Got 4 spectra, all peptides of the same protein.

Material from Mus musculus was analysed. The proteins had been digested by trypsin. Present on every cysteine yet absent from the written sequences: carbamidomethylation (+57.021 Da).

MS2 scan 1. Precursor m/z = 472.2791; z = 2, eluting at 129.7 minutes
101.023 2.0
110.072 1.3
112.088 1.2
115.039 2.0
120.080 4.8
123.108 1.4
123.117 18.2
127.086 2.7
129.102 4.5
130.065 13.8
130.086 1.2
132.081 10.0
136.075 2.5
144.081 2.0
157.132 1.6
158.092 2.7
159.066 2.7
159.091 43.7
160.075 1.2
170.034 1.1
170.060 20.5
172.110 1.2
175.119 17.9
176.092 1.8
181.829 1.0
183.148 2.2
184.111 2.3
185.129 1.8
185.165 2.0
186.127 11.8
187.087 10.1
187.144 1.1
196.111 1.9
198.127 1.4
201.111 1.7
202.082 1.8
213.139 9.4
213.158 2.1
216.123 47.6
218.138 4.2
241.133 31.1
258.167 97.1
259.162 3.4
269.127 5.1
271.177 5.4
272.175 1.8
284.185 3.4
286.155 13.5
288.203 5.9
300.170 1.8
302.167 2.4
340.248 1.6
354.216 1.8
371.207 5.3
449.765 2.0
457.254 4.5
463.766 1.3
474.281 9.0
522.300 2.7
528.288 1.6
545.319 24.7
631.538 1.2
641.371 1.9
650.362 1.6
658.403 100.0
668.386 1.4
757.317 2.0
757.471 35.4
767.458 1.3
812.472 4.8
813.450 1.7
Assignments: 112.088 [immonium R-NH3] | 157.132 [internal-LA-CO] | 158.092 [y1-NH3] | 159.091 [immonium W] | 175.119 [y1] | 185.129 [internal-LA] | 185.165 [internal-VL-CO] | 213.158 [internal-VL] | 271.177 [y2-NH3] | 272.175 [internal-WL-CO] | 286.155 [b2] | 288.203 [y2] | 300.170 [internal-WL] | 371.207 [internal-LAW] | 457.254 [y3-NH3] | 463.766 [prec-NH3++] | 474.281 [y3] | 528.288 [y4-NH3] | 545.319 [y4] | 641.371 [y5-NH3] | 658.403 [y5] | 757.471 [y6]
Suggested sequence: WVLAWLR
ID confidence: firm, 99%

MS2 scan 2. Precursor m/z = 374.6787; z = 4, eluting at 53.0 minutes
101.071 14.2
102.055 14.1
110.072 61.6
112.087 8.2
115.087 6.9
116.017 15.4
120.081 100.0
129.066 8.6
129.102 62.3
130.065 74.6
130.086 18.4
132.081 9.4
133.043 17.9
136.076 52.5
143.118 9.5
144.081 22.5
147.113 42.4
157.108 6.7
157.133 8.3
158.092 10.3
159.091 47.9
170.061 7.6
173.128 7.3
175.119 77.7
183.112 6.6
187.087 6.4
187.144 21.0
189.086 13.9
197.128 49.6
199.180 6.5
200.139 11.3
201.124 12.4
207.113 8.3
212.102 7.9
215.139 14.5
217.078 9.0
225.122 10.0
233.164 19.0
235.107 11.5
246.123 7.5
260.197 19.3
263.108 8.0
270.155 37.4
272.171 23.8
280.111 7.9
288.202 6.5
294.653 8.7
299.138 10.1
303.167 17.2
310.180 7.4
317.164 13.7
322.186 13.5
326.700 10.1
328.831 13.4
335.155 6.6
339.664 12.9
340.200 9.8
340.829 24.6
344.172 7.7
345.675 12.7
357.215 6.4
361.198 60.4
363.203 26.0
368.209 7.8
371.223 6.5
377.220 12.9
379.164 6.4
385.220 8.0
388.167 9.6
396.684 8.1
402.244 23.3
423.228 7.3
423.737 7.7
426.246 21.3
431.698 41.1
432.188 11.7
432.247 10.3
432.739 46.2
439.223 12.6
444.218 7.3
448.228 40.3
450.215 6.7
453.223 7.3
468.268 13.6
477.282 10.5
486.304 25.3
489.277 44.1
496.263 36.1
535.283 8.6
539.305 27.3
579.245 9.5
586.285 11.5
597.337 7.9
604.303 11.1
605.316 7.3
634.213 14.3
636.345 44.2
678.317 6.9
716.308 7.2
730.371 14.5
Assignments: 101.071 [immonium Q] | 110.072 [immonium H] | 112.087 [immonium R-NH3] | 157.108 [y1-H2O] | 158.092 [y1-NH3] | 159.091 [immonium W] | 175.119 [y1] | 212.102 [internal-PGG] | 317.164 [b6++] | 344.172 [y2-NH3] | 345.675 [b7++] | 361.198 [y2] | 431.698 [b9++] | 432.188 [y7++] | 448.228 [y3] | 468.268 [a5] | 496.263 [b5]
Suggested sequence: RPGGQHGGDWSWR
ID confidence: firm, 99%

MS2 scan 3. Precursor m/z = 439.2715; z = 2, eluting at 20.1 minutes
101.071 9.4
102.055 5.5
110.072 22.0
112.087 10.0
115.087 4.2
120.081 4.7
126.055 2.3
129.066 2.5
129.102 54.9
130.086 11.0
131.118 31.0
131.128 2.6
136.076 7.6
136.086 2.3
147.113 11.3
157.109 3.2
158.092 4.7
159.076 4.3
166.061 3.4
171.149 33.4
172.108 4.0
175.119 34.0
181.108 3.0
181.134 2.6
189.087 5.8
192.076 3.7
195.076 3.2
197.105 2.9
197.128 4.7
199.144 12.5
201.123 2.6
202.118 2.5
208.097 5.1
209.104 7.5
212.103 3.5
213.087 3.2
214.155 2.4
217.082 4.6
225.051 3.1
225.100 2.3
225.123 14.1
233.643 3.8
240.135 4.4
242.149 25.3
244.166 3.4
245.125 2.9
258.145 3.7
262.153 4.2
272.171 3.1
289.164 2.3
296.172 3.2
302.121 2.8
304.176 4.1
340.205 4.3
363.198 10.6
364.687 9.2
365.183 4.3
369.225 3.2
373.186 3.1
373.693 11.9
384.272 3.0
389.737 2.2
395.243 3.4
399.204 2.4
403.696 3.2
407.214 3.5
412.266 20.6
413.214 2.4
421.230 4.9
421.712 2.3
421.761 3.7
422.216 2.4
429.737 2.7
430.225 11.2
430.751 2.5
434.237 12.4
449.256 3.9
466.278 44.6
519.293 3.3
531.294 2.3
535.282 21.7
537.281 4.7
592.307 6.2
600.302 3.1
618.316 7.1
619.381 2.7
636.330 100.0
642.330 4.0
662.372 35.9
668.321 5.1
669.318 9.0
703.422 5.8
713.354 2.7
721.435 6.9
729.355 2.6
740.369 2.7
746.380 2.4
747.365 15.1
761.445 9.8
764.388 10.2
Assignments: 112.087 [immonium R-NH3] | 157.109 [y1-H2O] | 158.092 [y1-NH3] | 171.149 [a2] | 175.119 [y1] | 181.134 [b2-H2O] | 199.144 [b2] | 233.643 [y4++] | 272.171 [y2] | 340.205 [y6++] | 369.225 [y3] | 384.272 [a4] | 389.737 [y7++] | 395.243 [b4-NH3] | 412.266 [b4] | 449.256 [y4-NH3] | 466.278 [y4] | 662.372 [y6-NH3] | 703.422 [b7] | 761.445 [y7-NH3]
Suggested sequence: VVGRPPPR
ID confidence: firm, 99%

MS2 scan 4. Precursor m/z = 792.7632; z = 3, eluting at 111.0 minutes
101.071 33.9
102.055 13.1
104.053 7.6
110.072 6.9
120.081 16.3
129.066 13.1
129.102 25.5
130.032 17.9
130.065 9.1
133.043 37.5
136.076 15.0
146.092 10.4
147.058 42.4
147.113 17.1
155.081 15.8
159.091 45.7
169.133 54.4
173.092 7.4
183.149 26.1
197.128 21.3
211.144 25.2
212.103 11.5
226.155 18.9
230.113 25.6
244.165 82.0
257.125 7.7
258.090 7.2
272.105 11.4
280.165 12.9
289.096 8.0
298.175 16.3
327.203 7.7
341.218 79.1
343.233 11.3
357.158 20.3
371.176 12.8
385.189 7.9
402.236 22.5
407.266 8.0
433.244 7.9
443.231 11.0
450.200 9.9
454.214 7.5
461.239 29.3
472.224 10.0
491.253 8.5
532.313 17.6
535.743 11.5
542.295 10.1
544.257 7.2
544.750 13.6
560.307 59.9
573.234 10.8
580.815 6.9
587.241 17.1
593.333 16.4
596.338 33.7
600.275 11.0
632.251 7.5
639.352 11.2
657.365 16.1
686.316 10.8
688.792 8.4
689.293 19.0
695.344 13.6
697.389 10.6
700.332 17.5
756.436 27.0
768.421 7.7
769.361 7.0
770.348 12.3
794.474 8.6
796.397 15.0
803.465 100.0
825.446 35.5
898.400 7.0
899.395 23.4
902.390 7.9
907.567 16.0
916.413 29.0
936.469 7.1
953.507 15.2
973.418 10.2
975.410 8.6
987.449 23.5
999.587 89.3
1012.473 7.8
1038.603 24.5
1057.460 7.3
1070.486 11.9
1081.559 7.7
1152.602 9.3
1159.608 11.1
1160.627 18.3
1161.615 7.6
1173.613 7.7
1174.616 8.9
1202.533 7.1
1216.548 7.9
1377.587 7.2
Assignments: 101.071 [immonium Q] | 104.053 [immonium M] | 129.102 [y1-H2O] | 147.113 [y1] | 159.091 [immonium W] | 212.103 [internal-GAT-H2O] | 226.155 [y2-H2O] | 230.113 [internal-GAT] | 244.165 [y2] | 257.125 [internal-QGA] | 341.218 [y3] | 596.338 [y6] | 639.352 [b12-H2O++] | 697.389 [y7] | 768.421 [y8] | 794.474 [b8] | 825.446 [y9] | 907.567 [b9] | 936.469 [y10-NH3] | 953.507 [y10] | 1038.603 [b10] | 1081.559 [y11] | 1152.602 [y12]
Suggested sequence: SPKPLLTGLMWAQQGATPGTPPK
ID confidence: firm, 99%

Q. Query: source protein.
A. Mannosyl-oligosaccharide glucosidase (Mogs, Q80UM7).

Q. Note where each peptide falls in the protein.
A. WVLAWLR (59-65), SPKPLLTGLMWAQQGATPGTPPK (109-131), RPGGQHGGDWSWR (174-186), VVGRPPPR (672-679).

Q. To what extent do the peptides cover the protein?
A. 6% coverage, from 51 of 834 residues.